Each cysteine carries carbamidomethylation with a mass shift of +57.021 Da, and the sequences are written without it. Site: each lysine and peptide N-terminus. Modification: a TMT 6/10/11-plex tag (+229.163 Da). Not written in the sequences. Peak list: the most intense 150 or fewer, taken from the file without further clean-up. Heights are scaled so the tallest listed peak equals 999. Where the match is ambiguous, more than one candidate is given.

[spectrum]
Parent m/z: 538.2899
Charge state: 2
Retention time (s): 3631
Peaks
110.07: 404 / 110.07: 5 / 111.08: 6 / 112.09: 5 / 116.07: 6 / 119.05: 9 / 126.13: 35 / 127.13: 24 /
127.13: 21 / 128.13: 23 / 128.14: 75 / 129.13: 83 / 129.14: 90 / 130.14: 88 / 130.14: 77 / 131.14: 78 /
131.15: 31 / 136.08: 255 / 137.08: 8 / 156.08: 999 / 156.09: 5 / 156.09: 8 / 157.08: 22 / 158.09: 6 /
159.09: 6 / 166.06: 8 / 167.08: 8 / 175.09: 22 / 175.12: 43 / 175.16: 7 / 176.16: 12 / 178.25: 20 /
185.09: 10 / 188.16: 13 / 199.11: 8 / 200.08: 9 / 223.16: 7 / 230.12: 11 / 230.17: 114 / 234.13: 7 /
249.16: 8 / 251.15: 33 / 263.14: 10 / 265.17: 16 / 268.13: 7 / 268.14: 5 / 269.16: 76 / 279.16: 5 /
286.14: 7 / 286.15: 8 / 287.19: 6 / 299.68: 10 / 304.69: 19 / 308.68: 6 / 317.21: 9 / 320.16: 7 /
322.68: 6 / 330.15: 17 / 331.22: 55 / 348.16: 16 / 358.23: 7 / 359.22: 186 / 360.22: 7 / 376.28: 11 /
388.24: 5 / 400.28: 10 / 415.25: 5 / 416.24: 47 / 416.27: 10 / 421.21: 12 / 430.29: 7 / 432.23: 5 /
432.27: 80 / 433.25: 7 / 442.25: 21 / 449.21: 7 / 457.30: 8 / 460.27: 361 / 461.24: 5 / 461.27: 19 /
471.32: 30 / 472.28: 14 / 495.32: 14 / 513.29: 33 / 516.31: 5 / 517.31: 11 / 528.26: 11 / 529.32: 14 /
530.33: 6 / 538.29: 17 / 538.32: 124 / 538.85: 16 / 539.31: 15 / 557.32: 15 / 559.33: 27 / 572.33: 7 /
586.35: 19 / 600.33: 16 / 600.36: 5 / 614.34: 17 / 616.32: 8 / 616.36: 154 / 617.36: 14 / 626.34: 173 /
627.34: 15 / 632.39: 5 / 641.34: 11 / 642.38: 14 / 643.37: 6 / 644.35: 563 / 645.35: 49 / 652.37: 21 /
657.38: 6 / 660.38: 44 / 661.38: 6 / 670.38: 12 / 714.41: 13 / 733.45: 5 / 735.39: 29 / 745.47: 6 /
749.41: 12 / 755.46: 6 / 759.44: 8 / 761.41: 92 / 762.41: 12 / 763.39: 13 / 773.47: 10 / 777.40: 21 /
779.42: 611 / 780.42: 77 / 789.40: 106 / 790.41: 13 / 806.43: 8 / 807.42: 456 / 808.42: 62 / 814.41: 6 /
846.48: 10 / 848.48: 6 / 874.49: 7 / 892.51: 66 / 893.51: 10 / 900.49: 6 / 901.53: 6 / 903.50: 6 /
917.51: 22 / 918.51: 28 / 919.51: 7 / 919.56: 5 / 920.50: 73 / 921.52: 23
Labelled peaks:
- 156.08: y1 +H
- 269.16: y2 +I
- 432.23: y3 +Y
- 616.32: y5 +PS
- 359.22: b1 +E
- 460.27: b2 +T
- 557.32: b3 +P
- 644.35: b4 +S
- 807.42: b5 +Y
- 920.50: b6 +I
- 251.15: y2-H2O
- 442.25: b2-H2O
- 626.34: b4-H2O
- 789.40: b5-H2O
- 331.22: a1
- 432.27: a2
- 529.32: a3
- 616.36: a4
- 779.42: a5
- 892.51: a6
- 538.29: precursor++
- 167.08: PS-H2O internal
- 185.09: PS internal
- 199.11: TP internal
- 268.13: TPS-H2O internal
- 286.14: TPS internal
- 330.15: PSY-H2O internal
- 348.16: PSY internal
- 449.21: TPSY internal
- 461.24: PSYI internal
- 110.07: imm. H
- 136.08: imm. Y
- 230.17: cleaved tag
- 126.13: reporter ion
- 127.13: reporter ion
- 127.13: reporter ion
- 128.13: reporter ion
- 128.14: reporter ion
- 129.13: reporter ion
- 129.14: reporter ion
- 130.14: reporter ion
- 130.14: reporter ion
- 131.14: reporter ion
- 131.15: reporter ion
- 111.08: imm. H isotope
- 137.08: imm. Y isotope
- 157.08: y1 isotope
- 360.22: b1 isotope
- 461.27: b2 isotope
- 530.33: a3 isotope
- 617.36: a4 isotope
- 627.34: b4-H2O isotope
- 645.35: b4 isotope
- 780.42: a5 isotope
- 790.41: b5-H2O isotope
- 808.42: b5 isotope
- 893.51: a6 isotope
- 921.52: b6 isotope
Proposed peptides: {"ETPSYIH": "98%"}
Modifications: only the fixed ones | Molecular formula: C46[13C]4H75N10[15N]O15 | Monoisotopic mass: 1074.5549 Da | Mass error: +9.6 ppm | Explained intensity: 82% | Backbone bonds with an ion: 6 of 6 | Protein match: FMN-binding domain protein (Dhaf_0738, B8FW16) | Observed mass: 1074.565 Da | Peptide ends: one end was not made by the enzyme

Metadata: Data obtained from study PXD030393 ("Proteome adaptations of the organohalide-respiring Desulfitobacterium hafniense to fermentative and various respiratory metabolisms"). Origin (species): Desulfitobacterium hafniense DCB-2. Recorded for this sample: strain: DCB-2; material: cells; extract: OFF-Gel peptide fraction; fraction: 05. Protein digestion was performed with trypsin. Instrument used: Orbitrap Fusion Lumos. Fragmentation used: HCD.